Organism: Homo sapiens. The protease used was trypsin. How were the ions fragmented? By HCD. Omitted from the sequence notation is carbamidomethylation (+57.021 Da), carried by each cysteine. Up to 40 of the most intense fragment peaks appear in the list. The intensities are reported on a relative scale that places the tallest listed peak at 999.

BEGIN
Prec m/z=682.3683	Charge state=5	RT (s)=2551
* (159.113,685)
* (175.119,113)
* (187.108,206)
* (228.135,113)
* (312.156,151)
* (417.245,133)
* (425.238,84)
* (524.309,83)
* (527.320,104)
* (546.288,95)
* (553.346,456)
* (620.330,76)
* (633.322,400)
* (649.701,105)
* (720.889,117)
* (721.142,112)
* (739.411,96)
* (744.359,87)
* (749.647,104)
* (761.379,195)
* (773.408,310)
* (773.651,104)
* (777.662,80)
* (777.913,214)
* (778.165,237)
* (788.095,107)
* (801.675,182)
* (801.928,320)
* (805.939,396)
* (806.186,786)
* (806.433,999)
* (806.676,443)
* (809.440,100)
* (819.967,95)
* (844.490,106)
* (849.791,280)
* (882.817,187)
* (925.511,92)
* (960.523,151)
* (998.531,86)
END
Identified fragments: 159.113 [a2], 175.119 [y1], 187.108 [b2], 417.245 [y3], 546.288 [y4], 633.322 [y5], 744.359 [y6-NH3], 761.379 [y6], 849.791 [b23(3+)], 882.817 [b24(3+)], 925.511 [b25(3+)], 960.523 [y25(3+)], 998.531 [y26(3+)]
Leading candidate: SVLNNPSKHIIIERSNTRSSLAEVQSEIER isolated at M+1, probability 85%
Mods: none
Elemental formula: C143H244N46O50
Theoretical neutral mass: 3405.7964 Da
Explained intensity: 31%
Organism: Homo sapiens
Order taken from the database: S1-V2, L3-N4, P6-E23, I28-E29